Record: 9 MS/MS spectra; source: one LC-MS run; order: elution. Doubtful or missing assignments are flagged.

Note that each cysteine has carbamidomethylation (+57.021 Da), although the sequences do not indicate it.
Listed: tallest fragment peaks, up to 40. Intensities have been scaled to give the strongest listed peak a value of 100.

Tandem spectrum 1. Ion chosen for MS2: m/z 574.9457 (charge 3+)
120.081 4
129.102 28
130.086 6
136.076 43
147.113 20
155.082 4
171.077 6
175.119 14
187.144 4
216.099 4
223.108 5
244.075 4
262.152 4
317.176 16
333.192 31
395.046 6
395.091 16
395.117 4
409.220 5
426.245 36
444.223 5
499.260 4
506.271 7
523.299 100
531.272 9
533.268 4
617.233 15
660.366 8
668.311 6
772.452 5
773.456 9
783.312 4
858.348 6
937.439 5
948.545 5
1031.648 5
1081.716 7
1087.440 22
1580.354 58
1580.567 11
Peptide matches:
1) YSDNHPSATNIPPGPR - good
Precursor error: +1.8 ppm | Protein: Uncharacterized protein (A0A5K4FCX7)
Ion assignments: Imm-Y = 136.076; internal PG = 155.082; y1 = 175.119; internal TN = 216.099; a2 = 223.108; y5++ = 262.152; y4-NH3 = 409.220; y4 = 426.245; y5-NH3 = 506.271; y5 = 523.299; b5 = 617.233; b7-H2O = 783.312; b10 = 1087.440

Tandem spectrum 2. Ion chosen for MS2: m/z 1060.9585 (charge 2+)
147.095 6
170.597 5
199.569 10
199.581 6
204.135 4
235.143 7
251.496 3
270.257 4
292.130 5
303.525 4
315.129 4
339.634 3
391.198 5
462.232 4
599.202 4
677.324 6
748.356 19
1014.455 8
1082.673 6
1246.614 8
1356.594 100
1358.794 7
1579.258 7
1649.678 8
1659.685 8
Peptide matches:
1) VYQAGGMPGGMHEASDAGGGSGK - tentative
Ion assignments: y2 = 204.135; a2 = 235.143; b3 = 391.198; b4 = 462.232; b17 = 1659.685

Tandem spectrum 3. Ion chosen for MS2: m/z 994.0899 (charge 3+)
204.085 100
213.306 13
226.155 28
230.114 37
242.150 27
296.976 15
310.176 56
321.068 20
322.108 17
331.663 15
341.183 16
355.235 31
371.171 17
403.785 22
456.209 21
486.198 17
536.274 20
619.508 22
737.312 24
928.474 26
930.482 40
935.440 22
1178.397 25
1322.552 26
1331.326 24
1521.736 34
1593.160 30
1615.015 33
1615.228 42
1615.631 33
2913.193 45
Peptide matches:
1) KPDDWDDAM(ox)DGEWERPQKDNPEYK - tentative
Ion assignments: b2 = 226.155; y2 = 310.176; b3 = 341.183; b4 = 456.209; y4 = 536.274

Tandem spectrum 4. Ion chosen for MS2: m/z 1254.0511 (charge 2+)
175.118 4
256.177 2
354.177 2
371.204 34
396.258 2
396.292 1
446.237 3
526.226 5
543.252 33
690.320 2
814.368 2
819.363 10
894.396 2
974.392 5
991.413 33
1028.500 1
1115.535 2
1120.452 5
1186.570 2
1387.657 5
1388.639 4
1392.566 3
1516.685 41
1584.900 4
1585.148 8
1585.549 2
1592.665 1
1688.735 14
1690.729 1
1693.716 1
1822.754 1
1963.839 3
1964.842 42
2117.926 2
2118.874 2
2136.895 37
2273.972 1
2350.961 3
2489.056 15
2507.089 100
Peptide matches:
1) RVDGDFEGDESNASLTGASYSSSR - firm
Precursor error: +1.3 ppm | Protein: LTD domain-containing protein (A0A5K4FFR4)
Ion assignments: y1 = 175.118; b2 = 256.177; b3-NH3 = 354.177; b3 = 371.204; b5-NH3 = 526.226; b5 = 543.252; b6 = 690.320; y8 = 814.368; b7 = 819.363; b9-NH3 = 974.392; b9 = 991.413; y10 = 1028.500; y11 = 1115.535; b10 = 1120.452; y12 = 1186.570; b13 = 1392.566; y15 = 1516.685; y17 = 1688.735; b16 = 1693.716; y19 = 1964.842; y21-H2O = 2118.874; y21 = 2136.895; prec = 2507.089

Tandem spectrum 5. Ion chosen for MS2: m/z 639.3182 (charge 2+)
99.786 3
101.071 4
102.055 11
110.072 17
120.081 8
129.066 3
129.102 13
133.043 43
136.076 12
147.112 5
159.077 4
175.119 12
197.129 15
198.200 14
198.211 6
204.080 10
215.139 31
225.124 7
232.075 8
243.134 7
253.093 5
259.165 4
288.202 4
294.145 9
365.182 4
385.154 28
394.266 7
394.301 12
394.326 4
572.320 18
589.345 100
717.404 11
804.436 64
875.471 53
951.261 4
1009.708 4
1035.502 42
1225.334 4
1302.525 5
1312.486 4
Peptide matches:
1) ELCASQPGFIR - firm
Precursor error: -1.2 ppm | Protein: Putative arsenite-resistance protein 2 (A0A3Q0KRJ7)
Ion assignments: Imm-Q = 101.071; a1 = 102.055; Imm-F = 120.081; Imm-C(cam) = 133.043; internal AS = 159.077; y1 = 175.119; internal CA-CO = 204.080; a2 = 215.139; b2-H2O = 225.124; internal CA = 232.075; b2 = 243.134; y2 = 288.202; b3-H2O = 385.154; y5-NH3 = 572.320; y5 = 589.345; y6 = 717.404; y7 = 804.436; y8 = 875.471; y9 = 1035.502

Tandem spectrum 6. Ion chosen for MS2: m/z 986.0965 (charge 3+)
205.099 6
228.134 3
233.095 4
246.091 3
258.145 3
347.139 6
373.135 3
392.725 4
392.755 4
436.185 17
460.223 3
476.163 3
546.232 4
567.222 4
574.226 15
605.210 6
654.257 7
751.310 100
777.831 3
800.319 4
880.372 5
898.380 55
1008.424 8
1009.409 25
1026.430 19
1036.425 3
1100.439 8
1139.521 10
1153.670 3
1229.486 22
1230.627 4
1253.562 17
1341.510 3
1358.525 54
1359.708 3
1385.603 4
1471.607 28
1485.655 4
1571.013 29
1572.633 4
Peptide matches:
1) YGTDHPEWNEEITMNIQFPSMCEK - good
Precursor error: +5.5 ppm
Ion assignments: internal TM-CO = 205.099; internal NI = 228.134; internal TM = 233.095; internal MN = 246.091; y2-H2O = 258.145; internal TMN = 347.139; internal NEE = 373.135; y3 = 436.185; internal ITMN = 460.223; internal PSMC = 476.163; a5 = 546.232; y4 = 567.222; b5 = 574.226; y5 = 654.257; y6 = 751.310; b13-H2O++ = 777.831; b7 = 800.319; y7-H2O = 880.372; y7 = 898.380; y8-H2O = 1008.424; y8-NH3 = 1009.409; y8 = 1026.430; b9 = 1100.439; y9 = 1139.521; b10 = 1229.486; y10 = 1253.562; b11-NH3 = 1341.510; b11 = 1358.525; b12 = 1471.607; y12 = 1485.655

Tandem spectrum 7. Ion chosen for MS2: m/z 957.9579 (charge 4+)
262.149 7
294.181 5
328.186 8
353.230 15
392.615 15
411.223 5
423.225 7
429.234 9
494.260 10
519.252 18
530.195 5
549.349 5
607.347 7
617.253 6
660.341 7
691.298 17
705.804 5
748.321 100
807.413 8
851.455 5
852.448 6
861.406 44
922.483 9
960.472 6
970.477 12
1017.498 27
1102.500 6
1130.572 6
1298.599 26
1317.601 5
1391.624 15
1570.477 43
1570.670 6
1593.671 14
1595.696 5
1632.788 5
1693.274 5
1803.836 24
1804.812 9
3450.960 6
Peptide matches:
1) LDVTPPVEALSASAFGNNNQPLSDEEYYFNKNER - good
Precursor error: +2.9 ppm
Ion assignments: internal PPV = 294.181; b3 = 328.186; b4-H2O = 411.223; internal PPVE = 423.225; b4 = 429.234; internal PPVEA = 494.260; internal PPVEAL = 607.347; y5 = 660.341; y6 = 807.413; b8 = 851.455; b9 = 922.483; y7 = 970.477; y10 = 1391.624; y12 = 1593.671; y14 = 1803.836

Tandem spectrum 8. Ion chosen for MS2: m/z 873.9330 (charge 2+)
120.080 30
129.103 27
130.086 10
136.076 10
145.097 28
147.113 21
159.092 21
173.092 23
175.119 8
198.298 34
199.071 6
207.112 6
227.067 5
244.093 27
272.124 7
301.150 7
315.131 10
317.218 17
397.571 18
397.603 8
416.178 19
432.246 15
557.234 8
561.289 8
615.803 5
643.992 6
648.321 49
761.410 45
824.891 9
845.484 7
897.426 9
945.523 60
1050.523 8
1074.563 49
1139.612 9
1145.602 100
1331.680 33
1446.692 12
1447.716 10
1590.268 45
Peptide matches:
1) TAQDWAEALLSEDGIK - firm
Precursor error: +2.4 ppm
Ion assignments: y1-H2O = 129.103; y1-NH3 = 130.086; a2 = 145.097; y1 = 147.113; Imm-W = 159.092; b2 = 173.092; internal QD = 244.093; internal AEA = 272.124; b3 = 301.150; internal AQD = 315.131; y3 = 317.218; b4 = 416.178; y4 = 432.246; y5 = 561.289; y6 = 648.321; y7 = 761.410; y9 = 945.523; y10 = 1074.563; y11 = 1145.602; y12 = 1331.680

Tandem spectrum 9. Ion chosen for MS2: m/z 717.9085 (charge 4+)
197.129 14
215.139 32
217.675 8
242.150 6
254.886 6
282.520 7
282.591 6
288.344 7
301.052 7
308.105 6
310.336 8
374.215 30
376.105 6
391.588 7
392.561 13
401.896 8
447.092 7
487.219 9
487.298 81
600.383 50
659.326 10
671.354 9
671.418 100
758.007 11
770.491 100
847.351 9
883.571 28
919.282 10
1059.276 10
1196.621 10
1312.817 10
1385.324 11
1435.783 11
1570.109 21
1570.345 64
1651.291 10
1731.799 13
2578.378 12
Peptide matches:
1) TLESDIIKETKPPYEQLLVALLQAR - good
Precursor error: +1.4 ppm
Ion assignments: b2-H2O = 197.129; b2 = 215.139; internal QL = 242.150; y3 = 374.215; internal PPYE = 487.219; y4 = 487.298; y5 = 600.383; b6 = 659.326; y6 = 671.418; y7 = 770.491; y8 = 883.571; b13-NH3 = 1435.783

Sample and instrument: Sample: Schistosoma mansoni. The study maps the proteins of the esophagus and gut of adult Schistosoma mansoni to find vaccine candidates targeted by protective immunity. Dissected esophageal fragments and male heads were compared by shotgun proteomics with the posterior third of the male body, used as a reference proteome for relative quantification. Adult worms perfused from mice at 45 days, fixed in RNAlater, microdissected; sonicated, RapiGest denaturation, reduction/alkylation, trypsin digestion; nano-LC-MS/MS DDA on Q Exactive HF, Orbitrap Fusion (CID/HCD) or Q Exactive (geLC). Experimental condition: material: esophageal fragment; time: adult, 45 days after mouse infection. Peptides were produced with trypsin as the protease.